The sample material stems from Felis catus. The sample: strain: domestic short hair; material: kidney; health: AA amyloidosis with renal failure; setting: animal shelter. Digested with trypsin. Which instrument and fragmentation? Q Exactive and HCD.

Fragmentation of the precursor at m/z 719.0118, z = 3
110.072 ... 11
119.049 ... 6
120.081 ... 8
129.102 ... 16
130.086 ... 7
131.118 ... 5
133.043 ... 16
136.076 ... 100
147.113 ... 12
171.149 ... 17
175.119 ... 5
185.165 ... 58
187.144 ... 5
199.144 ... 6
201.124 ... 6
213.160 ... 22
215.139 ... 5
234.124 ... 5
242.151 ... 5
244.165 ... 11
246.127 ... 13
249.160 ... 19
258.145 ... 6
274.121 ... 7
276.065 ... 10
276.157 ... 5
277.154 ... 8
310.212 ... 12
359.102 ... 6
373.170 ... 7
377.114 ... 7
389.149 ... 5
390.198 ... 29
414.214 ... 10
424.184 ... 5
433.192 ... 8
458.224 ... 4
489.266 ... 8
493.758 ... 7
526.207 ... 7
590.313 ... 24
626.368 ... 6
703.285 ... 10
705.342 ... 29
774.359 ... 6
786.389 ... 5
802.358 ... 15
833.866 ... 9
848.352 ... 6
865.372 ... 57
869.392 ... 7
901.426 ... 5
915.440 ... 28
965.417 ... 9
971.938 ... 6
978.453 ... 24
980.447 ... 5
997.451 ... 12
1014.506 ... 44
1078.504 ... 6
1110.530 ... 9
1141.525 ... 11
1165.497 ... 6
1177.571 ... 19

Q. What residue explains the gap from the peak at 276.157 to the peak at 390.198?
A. The spacing comes out at 114.041. That corresponds to asparagine (N), residue mass 114.043.

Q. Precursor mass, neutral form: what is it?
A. Evaluating 3 × (m/z − 1.00728) gives 2154.014 Da.

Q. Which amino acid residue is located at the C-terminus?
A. That is lysine (K).

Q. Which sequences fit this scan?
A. LVYLHC(+57.02)EVYLC(+57.02)DTVNEK
Estimated probability: 99%

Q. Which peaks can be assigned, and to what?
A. 110.072 = immonium H; 129.102 = y1-H2O; 130.086 = y1-NH3; 133.043 = immonium C(cam); 136.076 = immonium Y; 147.113 = y1; 185.165 = a2; 201.124 = TV internal; 213.160 = b2; 246.127 = LC(+57.02)-CO internal; 249.160 = YL-CO internal; 258.145 = y2-H2O; 274.121 = LC(+57.02) internal; 276.065 = C(+57.02)D internal; 276.157 = y2; 277.154 = YL internal; 359.102 = C(+57.02)DT-H2O internal; 373.170 = y3-NH3; 377.114 = C(+57.02)DT internal; 389.149 = C(+57.02)EV internal; 390.198 = y3; 414.214 = YLH internal; 424.184 = y7-H2O++; 433.192 = y7++; 458.224 = b7++; 489.266 = y4; 526.207 = HC(+57.02)EV internal; 590.313 = y5; 626.368 = b5; 705.342 = y6; 774.359 = b12-H2O++; 786.389 = b6; 833.866 = y13++; 848.352 = y7-NH3; 865.372 = y7; 915.440 = b7; 971.938 = y15++; 978.453 = y8; 1014.506 = b8; 1141.525 = y9; 1177.571 = b9

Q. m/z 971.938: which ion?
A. mz=971.938; ion=y15++; description=the last 15 residues (YLHCEVYLCDTVNEK), charge 2+

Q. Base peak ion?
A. The annotation at m/z 136.076 is immonium Y, which stands for the immonium ion of tyrosine.